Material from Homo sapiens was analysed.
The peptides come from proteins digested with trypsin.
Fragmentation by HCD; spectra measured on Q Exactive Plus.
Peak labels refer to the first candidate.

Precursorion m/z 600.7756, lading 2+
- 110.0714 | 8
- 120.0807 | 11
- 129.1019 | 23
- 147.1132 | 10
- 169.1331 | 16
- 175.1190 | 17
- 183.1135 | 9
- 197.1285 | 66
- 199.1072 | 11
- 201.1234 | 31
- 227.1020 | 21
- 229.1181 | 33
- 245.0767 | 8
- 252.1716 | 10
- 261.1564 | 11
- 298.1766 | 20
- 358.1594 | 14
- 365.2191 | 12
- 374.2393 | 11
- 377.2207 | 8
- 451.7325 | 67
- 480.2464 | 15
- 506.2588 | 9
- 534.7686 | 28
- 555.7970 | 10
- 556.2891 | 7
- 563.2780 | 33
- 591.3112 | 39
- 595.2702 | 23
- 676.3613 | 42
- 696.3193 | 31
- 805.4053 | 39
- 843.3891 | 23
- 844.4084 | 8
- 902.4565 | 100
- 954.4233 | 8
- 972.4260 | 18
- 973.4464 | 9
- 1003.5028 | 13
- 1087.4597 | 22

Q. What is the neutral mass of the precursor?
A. It is 1199.537 Da, since (m/z − 1.00728) × 2 gives that value.

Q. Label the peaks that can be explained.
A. 147.1132 y1+, 365.2191 y3+, 480.2464 y4+, 595.2702 y5+, 696.3193 y6+, 843.3891 y7+, 972.4260 y8+, 1087.4597 y9+, 229.1181 b2+, 358.1594 b3+, 129.1019 y1-H2O+, 954.4233 y8-H2O+, 201.1234 a2+, 120.0807 imm F

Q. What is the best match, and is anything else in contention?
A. LDEFTN(+0.98)DFAK
Confidence: 99%